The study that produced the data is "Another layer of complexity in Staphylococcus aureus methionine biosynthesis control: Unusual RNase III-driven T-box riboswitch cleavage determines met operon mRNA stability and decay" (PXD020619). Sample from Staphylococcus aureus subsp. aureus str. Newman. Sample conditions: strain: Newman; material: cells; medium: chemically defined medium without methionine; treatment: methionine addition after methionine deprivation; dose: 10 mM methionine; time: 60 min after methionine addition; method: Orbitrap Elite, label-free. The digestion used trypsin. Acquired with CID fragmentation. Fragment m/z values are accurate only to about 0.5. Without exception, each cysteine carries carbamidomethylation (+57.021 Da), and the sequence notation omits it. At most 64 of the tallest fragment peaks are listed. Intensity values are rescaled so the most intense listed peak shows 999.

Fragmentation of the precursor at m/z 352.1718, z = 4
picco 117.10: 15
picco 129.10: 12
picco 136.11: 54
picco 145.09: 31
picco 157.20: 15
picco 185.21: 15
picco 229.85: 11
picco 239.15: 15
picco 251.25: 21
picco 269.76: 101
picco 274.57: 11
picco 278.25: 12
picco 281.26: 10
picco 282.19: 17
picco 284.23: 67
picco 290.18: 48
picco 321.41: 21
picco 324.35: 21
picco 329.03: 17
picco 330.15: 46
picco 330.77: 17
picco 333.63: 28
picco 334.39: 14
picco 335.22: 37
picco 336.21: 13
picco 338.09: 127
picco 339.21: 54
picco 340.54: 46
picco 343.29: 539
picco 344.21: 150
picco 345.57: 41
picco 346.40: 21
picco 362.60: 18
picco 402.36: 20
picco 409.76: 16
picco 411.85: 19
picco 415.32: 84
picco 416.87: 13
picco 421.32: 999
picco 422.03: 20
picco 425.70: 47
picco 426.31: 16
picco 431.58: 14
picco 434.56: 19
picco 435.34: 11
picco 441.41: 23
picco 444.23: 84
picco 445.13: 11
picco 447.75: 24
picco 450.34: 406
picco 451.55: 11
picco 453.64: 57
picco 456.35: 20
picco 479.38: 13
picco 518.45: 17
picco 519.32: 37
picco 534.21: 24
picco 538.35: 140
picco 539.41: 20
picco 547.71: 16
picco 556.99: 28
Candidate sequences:
- GSGHGTAHYPFFK, 99%
Mods: none; Theoretical neutral mass: 1404.6575 Da; Cleavages seen: 5 of 12; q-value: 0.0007; Source protein: Uncharacterized protein (NWMN_0191, A0A0H3K6H8); Location: 399-411; Organism: Staphylococcus aureus; Measured neutral mass: 1404.658 Da; Order taken from the database: G3-Y9, F12-K13
Annotation: 136.11 is Imm-Y, 145.09 is b2+, 269.76 is y4++, 421.32 is y11+++, 441.41 is y3+, 450.34 is y12+++, 538.35 is y4+, 539.41 is y4+ 13C, 556.99 is b11++